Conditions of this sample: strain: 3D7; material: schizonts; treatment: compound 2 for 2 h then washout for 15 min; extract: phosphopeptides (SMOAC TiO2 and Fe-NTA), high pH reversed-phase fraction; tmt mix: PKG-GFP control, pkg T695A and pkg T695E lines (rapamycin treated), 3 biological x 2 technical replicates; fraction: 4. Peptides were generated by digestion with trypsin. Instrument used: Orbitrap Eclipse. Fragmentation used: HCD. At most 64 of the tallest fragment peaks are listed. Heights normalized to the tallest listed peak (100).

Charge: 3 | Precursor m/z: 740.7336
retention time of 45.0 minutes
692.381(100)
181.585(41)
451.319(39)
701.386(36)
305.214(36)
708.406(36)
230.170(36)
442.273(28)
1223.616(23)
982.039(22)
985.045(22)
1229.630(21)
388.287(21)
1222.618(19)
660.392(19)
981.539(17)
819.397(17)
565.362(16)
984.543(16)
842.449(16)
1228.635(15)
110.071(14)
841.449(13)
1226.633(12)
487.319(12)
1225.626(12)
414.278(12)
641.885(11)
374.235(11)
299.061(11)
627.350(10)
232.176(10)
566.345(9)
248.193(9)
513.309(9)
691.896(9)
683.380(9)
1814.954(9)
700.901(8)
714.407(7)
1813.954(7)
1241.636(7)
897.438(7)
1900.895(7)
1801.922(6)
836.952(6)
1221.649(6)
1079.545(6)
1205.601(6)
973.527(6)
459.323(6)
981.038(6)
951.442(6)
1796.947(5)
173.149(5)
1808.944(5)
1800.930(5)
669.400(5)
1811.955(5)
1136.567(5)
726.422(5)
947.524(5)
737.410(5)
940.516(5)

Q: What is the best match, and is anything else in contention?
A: [TMTpro]-HANVDVS[Phospho]K[TMTpro]DDK[TMTpro] (high)

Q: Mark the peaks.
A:
H immonium: 110.071
intact tag: 305.214
a1: 414.278
b1: 442.273
y1: 451.319
b2: 513.309
y2: 566.345
b3: 627.350
b4-18: 708.406
b4: 726.422
b5: 841.449
b6: 940.516